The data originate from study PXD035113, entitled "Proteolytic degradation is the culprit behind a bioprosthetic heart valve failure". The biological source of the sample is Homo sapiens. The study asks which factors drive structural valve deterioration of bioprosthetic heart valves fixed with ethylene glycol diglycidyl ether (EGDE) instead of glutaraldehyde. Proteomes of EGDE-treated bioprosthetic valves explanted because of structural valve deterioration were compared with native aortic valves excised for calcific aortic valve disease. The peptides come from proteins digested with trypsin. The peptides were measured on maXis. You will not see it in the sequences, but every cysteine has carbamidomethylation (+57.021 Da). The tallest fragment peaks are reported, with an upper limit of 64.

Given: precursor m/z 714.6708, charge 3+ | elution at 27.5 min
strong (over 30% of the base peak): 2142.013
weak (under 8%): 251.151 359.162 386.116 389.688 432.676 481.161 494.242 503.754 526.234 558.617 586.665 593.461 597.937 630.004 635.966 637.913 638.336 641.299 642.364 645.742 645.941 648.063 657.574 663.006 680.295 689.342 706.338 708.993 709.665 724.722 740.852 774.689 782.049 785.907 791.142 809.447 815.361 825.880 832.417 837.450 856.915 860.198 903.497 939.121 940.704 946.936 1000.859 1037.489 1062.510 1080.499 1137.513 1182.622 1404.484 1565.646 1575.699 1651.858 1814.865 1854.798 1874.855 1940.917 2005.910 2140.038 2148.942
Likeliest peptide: HLQDFHLNGFDHNFCLK
Conf.: very likely, 90%
Calculated mass: 2140.9901 Da | Precursor error: +0.2 ppm | Backbone bonds with an ion: 7 of 16 | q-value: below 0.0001 | Residues whose order the peaks leave open: H1-L2, Q3-D4, L7-N8, F10-N13, F14-K17
Peaks accounted for:
y8+: 1080.499
y9+: 1137.513
b2+: 251.151
b4+: 494.242
b5+: 641.299
b6++: 389.688
b9+: 1062.510
b13+: 1575.699
y15-NH3+: 1874.855
parent-NH3+++: 708.993